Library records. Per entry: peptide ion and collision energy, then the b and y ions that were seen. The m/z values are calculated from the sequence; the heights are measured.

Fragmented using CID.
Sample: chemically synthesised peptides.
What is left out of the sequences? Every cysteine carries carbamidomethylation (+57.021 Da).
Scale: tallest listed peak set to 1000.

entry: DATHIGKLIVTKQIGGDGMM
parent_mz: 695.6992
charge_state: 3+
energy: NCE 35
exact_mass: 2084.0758
peak_mz: [213.093,281.099,288.119,298.145,338.120,362.193,425.178,453.147,475.277,510.169,519.241,524.811,538.262,567.190,575.335,595.283,625.318,639.382,680.274,681.860,703.412,723.378,745.907,759.954,774.418,788.464,808.333,816.975,830.960,836.462,874.489,899.489,902.999,936.428,949.547,968.520,985.532,1037.475,1048.615,1136.544,1149.663,1249.628,1277.758,1362.712,1518.900]
intensity: [4,35,10,8,8,10,35,42,65,107,21,94,97,227,64,60,37,154,76,65,42,35,33,559,79,302,60,151,23,43,171,53,601,82,84,1000,9,87,66,58,20,6,3,1,1]
label: ["b4 2+","y2","b3","b6 2+","y3","b7 2+","b4","y4","b9 2+","y5","y10 2+","b10 2+","b5","y6","b11 2+","b6","y12 2+","b12 2+","y7","y13 2+","b13 2+","b7","y14 2+","b14 2+","y15 2+","b15 2+","y8","b16 2+","y16 2+","b8","b17 2+","y17 2+","b18 2+","y9","b9","b19 2+","y19 2+","y10","b10","y11","b11","y12","b12","y13","b14"]

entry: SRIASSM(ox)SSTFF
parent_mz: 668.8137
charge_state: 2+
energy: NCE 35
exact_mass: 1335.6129
peak_mz: [244.140,313.155,357.224,375.184,414.202,418.700,428.262,462.216,501.234,512.740,515.294,586.274,588.266,602.326,625.298,735.302,749.361,822.334,836.393,909.366,923.425,980.403,1024.473,1093.487,1171.541,1249.588]
intensity: [73,645,79,27,111,38,326,28,72,88,189,945,154,129,77,56,325,135,346,192,296,68,1000,63,227,1]
label: ["b2","y2","b3","b7 2+","y3","b8 2+","b4","b9 2+","y4","b10 2+","b5","b11 2+","y5","b6","y11 2+","y6","b7","y7","b8","y8","b9","y9","b10","y10","b11","y11"]

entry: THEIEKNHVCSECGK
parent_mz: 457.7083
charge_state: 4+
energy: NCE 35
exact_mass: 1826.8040
peak_mz: [147.113,182.586,204.134,239.114,241.124,246.798,284.812,290.623,305.645,326.137,330.498,363.521,364.152,364.165,368.156,370.639,406.850,416.865,420.173,426.714,445.875,449.864,481.241,487.559,488.889,493.208,495.244,542.233,544.778,545.724,561.240,576.259,580.240,609.771,610.283,624.793,668.309,674.293,730.835,732.830,738.378,740.270,795.356,812.846,839.339,841.357,852.421,976.398,989.480,1090.440]
intensity: [8,2,35,235,4,2,1,4,16,3,73,74,175,175,171,142,53,83,408,35,48,23,324,205,94,59,1000,39,105,156,34,428,437,206,206,27,17,42,22,28,9,437,16,3,33,4,6,7,1,3]
label: ["y1","y3 2+","y2","b2","b4 2+","b6 3+","b7 3+","y5 2+","b5 2+","y8 3+","b8 3+","b9 3+","y9 3+","y3","b3","y6 2+","y10 3+","b10 3+","y7 2+","b7 2+","b11 3+","y11 3+","b4","y12 3+","b12 3+","y4","b8 2+","b13 3+","b9 2+","y9 2+","b14 3+","y14 3+","y5","y10 2+","b5","b10 2+","b11 2+","y11 2+","y12 2+","b12 2+","b6","y6","y13 2+","b13 2+","y7","b14 2+","b7","y8","b8","y9"]